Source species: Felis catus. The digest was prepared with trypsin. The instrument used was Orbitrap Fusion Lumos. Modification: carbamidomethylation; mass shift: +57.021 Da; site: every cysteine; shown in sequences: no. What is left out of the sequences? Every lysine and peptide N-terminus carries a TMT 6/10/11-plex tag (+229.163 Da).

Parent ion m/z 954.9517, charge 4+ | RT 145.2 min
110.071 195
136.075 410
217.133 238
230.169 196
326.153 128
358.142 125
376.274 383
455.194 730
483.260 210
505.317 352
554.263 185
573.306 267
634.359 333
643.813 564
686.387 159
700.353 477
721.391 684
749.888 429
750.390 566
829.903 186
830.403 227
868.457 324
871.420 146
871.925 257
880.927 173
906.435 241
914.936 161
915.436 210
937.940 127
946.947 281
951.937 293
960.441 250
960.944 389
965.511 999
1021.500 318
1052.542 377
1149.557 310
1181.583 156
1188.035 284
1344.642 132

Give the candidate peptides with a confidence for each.
IDDIYGDQHLVCTCPPMEVYESPFSEEK
ID confidence: near certain, 99%

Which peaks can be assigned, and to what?
965.511 = y6 | 455.194 = internal-PPME | 721.391 = y4 | 750.390 = b11++ iso1 | 643.813 = b9++ | 700.353 = b10++ | 749.888 = b11++ | 136.075 = Y immonium | 960.944 = b14++ iso1 | 376.274 = y1 | 1052.542 = y7 | 505.317 = y2 | 634.359 = y3 | 868.457 = y5 | 1021.500 = b7 | 1149.557 = b8 | 951.937 = b14-NH3++ | 573.306 = b3 | 871.925 = b13-H2O++ iso1 | 960.441 = b14++ | 830.403 = b12++ iso1 | 483.260 = y6++ | 230.169 = tag ion | 110.071 = H immonium | 829.903 = b12++ | 554.263 = internal-PPMEV | 686.387 = b4 | 1181.583 = y8 | 871.420 = b13-H2O++ | 1344.642 = y9 | 326.153 = internal-PPM | 358.142 = internal-PME

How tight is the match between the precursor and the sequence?
Against the calculated m/z of 954.9516, the error is +0.1 ppm.